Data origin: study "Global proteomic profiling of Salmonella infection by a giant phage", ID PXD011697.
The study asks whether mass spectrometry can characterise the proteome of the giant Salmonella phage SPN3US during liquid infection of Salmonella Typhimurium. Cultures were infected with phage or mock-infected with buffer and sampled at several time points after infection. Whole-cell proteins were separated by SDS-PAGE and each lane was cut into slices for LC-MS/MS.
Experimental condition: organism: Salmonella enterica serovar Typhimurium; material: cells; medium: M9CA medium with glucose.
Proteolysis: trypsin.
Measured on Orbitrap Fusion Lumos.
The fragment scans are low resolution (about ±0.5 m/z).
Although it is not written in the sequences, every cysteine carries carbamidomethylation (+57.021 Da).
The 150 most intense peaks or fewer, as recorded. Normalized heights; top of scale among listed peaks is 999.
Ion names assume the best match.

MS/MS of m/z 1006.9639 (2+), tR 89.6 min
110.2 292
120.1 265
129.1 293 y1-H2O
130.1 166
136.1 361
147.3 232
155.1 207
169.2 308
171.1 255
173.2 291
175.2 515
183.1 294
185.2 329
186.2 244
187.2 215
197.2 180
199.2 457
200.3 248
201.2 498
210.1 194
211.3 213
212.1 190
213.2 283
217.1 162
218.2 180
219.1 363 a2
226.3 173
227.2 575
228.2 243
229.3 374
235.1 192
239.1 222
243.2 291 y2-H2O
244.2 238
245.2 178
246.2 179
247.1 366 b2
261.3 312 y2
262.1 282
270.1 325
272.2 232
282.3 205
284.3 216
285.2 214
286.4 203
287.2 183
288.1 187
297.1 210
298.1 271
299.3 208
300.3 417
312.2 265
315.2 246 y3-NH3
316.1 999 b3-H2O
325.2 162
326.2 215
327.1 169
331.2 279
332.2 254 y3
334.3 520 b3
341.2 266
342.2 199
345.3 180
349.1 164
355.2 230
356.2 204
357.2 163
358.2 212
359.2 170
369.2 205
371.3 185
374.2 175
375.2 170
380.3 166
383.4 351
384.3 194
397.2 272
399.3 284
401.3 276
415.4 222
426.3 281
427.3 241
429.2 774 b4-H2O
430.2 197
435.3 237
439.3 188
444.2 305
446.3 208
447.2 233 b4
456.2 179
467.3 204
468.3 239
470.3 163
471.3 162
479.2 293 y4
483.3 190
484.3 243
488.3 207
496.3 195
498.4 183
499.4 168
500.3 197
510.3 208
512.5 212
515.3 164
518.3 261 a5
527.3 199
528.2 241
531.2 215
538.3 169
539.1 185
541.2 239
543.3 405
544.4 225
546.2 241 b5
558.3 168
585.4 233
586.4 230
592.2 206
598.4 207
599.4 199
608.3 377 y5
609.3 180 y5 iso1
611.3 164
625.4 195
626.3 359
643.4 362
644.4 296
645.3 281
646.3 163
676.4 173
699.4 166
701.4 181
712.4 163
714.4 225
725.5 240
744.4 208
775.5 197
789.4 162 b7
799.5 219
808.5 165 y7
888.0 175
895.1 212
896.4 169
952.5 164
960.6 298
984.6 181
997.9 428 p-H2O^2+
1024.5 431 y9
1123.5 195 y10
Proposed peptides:
1) N(+0.98)MSIVENTVTDTVEM(+15.99)ANK (prob. 0.98)
Modifications: deamidation on N1 and oxidation on M15 | Chemical formula: C81H137N21O34S2 | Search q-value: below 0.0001 | Residues whose order the peaks leave open: N1-M2, E6-N7, T10-D11, T12-V13, N17-K18